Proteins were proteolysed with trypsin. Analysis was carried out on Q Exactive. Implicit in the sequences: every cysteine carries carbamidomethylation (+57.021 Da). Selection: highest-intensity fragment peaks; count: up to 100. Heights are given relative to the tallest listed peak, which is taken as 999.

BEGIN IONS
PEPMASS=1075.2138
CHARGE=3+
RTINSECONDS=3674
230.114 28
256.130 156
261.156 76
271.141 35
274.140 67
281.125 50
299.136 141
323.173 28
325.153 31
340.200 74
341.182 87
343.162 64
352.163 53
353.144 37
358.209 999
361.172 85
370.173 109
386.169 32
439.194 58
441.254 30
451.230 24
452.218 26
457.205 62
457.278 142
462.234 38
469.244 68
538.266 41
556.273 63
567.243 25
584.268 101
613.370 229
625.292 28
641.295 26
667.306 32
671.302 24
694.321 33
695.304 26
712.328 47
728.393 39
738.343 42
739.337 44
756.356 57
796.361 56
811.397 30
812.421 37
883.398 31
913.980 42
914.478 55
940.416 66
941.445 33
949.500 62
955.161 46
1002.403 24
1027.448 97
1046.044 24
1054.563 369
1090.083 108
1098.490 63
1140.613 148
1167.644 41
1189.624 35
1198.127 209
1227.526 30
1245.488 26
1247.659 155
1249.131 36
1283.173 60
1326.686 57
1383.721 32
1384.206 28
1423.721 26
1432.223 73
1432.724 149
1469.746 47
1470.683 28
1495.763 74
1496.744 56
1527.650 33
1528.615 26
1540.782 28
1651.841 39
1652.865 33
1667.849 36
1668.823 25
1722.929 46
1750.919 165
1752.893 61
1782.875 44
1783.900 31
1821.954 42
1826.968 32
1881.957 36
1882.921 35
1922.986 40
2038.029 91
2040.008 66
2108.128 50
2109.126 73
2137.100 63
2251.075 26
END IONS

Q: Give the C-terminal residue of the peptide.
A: K (lysine).

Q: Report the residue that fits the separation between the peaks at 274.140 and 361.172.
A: The difference is 87.032, which corresponds to serine (S), residue mass 87.032.

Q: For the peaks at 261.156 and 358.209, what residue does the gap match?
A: With a residue mass of 97.053, proline (P) matches the gap of 97.053.

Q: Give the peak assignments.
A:
261.16,y2
358.21,y3
457.28,y4
613.37,y6
728.39,y7
1167.64,y12
1826.97,y19
913.98,y19 2+
949.50,y20 2+
2108.13,y22
1054.56,y22 2+
1090.08,y23 2+
1140.61,y24 2+
1198.13,y25 2+
1247.66,y26 2+
1283.17,y27 2+
1326.69,y28 2+
1383.72,y29 2+
1432.22,y30 2+
274.14,b3
361.17,b4
340.20,y3-H2O
341.18,y3-NH3
1752.89,y18-NH3
1046.04,y22-NH3 2+
1189.62,y25-NH3 2+
1423.72,y30-NH3 2+
256.13,b3-H2O
343.16,b4-H2O
641.30,b7-H2O
712.33,b8-H2O
811.40,b9-H2O
1098.49,b12-H2O
281.13,int. SPN-H2O
299.14,int. SPN
370.17,int. PNSA
386.17,int. SPNS
469.24,int. PNSAV
584.27,int. PNSAVD
914.48,y19 2+ isotope
1432.72,y30 2+ isotope
2109.13,y22 isotope

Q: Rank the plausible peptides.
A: SSVSPNSAVDTAPLAGSSQGSRPATAVDGVVPNK, 0.99

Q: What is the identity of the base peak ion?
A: m/z 358.209 corresponds to y3, i.e. the last 3 residues (PNK), charge 1+.

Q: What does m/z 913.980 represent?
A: The peak at m/z 913.980 belongs to y19 2+, i.e. the last 19 residues (GSSQGSRPATAVDGVVPNK), charge 2+.